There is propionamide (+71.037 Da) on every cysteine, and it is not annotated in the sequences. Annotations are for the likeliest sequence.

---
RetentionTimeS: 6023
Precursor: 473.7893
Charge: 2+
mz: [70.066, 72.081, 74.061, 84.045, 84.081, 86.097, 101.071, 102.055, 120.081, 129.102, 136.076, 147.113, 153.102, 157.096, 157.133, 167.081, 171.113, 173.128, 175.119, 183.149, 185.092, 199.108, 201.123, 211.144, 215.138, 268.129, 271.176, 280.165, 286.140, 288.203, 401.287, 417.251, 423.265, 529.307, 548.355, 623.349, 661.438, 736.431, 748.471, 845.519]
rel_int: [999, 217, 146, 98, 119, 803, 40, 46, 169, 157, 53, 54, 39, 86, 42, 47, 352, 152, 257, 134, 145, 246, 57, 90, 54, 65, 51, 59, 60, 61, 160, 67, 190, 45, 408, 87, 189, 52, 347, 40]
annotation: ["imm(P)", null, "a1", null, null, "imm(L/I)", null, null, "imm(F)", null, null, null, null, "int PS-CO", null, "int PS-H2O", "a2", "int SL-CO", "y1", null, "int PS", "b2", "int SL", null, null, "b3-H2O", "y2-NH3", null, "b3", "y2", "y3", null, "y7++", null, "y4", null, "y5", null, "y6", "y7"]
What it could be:
* TPSLFILR	very high, 99%
Modifications: none | Elemental formula: C45H75N11O11 | Error: -0.7 ppm | Observed mass: 945.564 Da | Order not shown by the fragments: none

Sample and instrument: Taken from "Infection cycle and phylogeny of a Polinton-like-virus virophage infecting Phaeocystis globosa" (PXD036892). Viral lysates: SDS lysis, SDS-PAGE and in-gel trypsin digestion, 60 min gradient. Cells: SDS lysis, bead beating and sonication, S-Trap in-solution trypsin digestion, 120 min gradient. Nano-LC-MS/MS on Q Exactive Plus or HF, positive mode, data-dependent HCD. Recorded for this sample: method: Q Exactive HF. Digestion: trypsin. The data were collected using HCD fragmentation.